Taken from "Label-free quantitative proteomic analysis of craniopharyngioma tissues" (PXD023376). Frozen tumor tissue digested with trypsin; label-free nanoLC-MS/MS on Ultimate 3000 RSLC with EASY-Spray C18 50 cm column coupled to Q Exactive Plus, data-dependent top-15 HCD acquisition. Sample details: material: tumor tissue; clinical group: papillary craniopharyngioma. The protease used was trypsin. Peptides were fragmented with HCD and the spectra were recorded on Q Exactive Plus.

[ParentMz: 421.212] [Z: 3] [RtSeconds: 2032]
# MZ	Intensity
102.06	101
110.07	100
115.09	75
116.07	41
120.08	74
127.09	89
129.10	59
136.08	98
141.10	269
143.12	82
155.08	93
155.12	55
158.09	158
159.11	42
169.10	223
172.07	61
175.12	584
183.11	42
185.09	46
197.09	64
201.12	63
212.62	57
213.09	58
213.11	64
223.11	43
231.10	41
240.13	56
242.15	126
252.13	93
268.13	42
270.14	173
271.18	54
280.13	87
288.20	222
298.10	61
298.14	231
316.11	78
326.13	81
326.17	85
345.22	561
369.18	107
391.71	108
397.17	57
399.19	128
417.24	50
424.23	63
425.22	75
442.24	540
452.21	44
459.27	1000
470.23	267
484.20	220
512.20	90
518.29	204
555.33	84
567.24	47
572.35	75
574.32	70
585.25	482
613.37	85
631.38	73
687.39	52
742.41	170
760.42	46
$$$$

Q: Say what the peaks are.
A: y(1) +R = 175.12; y(2) +L = 288.20; y(3) +G = 345.22; y(4) +N = 459.27; b(2) +QL = 242.15; y(1)-NH3 = 158.09; y(2)-NH3 = 271.18; y(4)-NH3 = 442.24; immonium E = 102.06

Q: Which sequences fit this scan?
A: QLVESDMNGLR
Estimated probability: 0.99

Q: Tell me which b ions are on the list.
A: b2.

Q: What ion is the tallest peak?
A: Assignment for m/z 459.27: y(4), i.e. the last 4 residues (NGLR), charge 1+.